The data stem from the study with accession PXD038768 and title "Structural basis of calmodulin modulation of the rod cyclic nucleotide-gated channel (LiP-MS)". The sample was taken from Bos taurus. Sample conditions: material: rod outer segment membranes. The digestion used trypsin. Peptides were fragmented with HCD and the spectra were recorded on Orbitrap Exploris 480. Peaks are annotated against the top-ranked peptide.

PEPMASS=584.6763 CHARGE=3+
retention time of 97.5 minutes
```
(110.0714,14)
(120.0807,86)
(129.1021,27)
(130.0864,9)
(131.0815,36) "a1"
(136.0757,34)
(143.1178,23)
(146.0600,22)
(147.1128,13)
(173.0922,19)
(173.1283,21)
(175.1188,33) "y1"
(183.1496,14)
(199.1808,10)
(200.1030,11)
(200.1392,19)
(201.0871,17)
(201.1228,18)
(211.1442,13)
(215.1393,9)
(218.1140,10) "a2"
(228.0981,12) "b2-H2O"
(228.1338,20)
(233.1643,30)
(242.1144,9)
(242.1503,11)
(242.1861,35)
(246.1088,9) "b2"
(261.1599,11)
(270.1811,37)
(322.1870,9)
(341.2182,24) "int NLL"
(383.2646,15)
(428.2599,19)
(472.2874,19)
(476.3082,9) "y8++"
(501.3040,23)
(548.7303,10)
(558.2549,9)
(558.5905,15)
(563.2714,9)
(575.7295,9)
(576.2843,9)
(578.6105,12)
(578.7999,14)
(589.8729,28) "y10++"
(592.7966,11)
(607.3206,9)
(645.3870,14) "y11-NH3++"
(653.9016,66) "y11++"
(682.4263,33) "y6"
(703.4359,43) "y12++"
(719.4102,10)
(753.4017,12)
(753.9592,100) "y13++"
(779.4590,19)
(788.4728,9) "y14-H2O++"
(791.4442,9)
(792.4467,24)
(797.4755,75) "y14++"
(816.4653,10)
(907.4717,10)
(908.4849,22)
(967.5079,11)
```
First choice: (cam)-TSTVQNLLRPPIISR (70%); or none of these (30%)